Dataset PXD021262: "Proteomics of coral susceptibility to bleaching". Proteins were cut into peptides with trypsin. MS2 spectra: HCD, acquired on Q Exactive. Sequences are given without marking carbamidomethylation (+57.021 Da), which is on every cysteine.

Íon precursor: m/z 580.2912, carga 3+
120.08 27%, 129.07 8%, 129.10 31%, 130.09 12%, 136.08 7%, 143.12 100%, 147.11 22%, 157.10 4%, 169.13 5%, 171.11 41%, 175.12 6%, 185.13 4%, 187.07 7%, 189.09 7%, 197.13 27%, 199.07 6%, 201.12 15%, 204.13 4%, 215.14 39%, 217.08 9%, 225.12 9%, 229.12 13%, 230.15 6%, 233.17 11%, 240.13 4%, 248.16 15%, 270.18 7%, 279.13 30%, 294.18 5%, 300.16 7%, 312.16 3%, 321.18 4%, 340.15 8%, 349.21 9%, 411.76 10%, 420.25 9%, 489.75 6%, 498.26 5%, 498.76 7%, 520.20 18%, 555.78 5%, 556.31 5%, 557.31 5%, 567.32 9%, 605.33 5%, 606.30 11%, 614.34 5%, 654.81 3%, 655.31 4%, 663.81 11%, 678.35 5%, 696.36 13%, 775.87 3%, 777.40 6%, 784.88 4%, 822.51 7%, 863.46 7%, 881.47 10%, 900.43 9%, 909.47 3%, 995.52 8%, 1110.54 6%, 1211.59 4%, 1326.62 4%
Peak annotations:
147.11: y(1) +K
248.16: y(2) +T
349.21: y(3) +T
420.25: y(4) +A
567.32: y(5) +F
696.36: y(6) +E
881.47: y(8) +GK
995.52: y(9) +N
498.26: y(9)^2
1110.54: y(10) +D
555.78: y(10)^2
1211.59: y(11) +T
606.30: y(11)^2
1326.62: y(12) +D
663.81: y(12)^2
784.88: y(14)^2 +EI
171.11: b(2) +AV
300.16: b(3) +E
129.10: y(1)-18
130.09: y(1)-17
230.15: y(2)-18
678.35: y(6)-18
863.46: y(8)-18
489.75: y(9)-17^2
654.81: y(12)-18^2
775.87: y(14)-18^2
143.12: a(2)
189.09: int(DT-28)
199.07: int(DT-18)
201.12: int(VE-28)
217.08: int(DT)
229.12: int(VE)
120.08: imm. F
498.76: y(9)^2 13C
655.31: y(12)-18^2 13C
Rank 1: AVEIDTDNGKEFATTK
Chance of being right: 0.99
Modifications: none
Formula: C74H119N19O29
Precursor error: +5.5 ppm
Bonds covered: 13 of 15
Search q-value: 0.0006
Order not shown by the fragments: A1-V2, G9-K10